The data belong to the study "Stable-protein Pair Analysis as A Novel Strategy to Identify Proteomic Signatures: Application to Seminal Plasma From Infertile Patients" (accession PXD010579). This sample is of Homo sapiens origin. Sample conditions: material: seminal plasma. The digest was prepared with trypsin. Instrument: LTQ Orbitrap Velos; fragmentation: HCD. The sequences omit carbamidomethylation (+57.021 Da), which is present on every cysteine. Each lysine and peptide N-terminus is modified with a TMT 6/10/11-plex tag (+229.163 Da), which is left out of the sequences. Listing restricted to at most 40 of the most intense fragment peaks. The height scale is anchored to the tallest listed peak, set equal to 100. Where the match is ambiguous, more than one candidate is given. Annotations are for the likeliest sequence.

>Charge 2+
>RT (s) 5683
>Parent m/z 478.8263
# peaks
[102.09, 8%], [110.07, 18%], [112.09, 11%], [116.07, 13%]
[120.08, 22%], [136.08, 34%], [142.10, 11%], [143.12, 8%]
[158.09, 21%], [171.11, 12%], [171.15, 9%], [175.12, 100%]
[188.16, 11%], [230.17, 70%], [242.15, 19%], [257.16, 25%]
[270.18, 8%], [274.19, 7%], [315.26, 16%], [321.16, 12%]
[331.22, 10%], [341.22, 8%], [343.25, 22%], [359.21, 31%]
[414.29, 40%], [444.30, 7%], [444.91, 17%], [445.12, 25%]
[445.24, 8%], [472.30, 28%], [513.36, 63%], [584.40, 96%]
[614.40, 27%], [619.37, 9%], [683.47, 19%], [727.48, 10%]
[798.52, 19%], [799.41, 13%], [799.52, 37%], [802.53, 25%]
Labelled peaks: 175.12 is y1, 274.19 is y2, 614.40 is y6, 343.25 is b1, 414.29 is b2, 513.36 is b3, 584.40 is b4, 683.47 is b5, 158.09 is y1-NH3, 257.16 is y2-NH3, 315.26 is a1, 143.12 is internal-AV-CO, 171.11 is internal-AV, 242.15 is internal-AVA, 270.18 is internal-VAV, 341.22 is internal-AVAV, 112.09 is imm(R-NH3), 230.17 is intact tag
Interpretation: LAVAVVR
P(correct): 0.99
Calculated mass: 955.6381 Da; Precursor mass error: -0.1 ppm; Intensity explained: 60%; Bonds covered: 6 of 6; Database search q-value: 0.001; Source protein: Lactotransferrin (LTF, P02788); Residues: 455-461; Organism: Homo sapiens; Measured neutral mass: 955.638 Da; Cleavage: one end was not made by the enzyme; Stretches of unproven order: none